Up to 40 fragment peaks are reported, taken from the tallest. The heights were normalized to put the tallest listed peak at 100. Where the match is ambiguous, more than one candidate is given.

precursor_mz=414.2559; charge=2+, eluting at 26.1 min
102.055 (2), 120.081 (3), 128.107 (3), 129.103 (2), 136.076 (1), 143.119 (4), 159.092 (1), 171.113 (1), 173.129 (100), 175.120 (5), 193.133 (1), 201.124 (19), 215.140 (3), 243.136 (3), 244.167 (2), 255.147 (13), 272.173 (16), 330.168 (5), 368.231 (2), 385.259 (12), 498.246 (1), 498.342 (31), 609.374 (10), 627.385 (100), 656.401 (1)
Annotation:
Imm-E: 102.055
a2: 173.129
y1: 175.120
b2: 201.124
IE-CO internal: 215.140
IE internal: 243.136
y2-NH3: 255.147
y2: 272.173
b3: 330.168
y3-NH3: 368.231
y3: 385.259
y4: 498.342
y5-H2O: 609.374
y5: 627.385
Candidate: SIELLPR, almost certain
Chemical formula: C37H66N10O11; Theoretical neutral mass: 826.4913 Da; Backbone bonds with an ion: 5 of 6; Measured neutral mass: 826.497 Da

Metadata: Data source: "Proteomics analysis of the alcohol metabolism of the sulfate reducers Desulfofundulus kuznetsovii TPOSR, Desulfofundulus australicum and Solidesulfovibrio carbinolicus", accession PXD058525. Recorded for this sample: material: cells; genotype: wild type; treatment: electron donor: methanol; dose: 20 mM; medium: sulfate basal medium with cobalt and vitamin B12; time: mid-exponential phase. Protease for the digest: trypsin. Measured on Orbitrap Exploris 480 (HCD).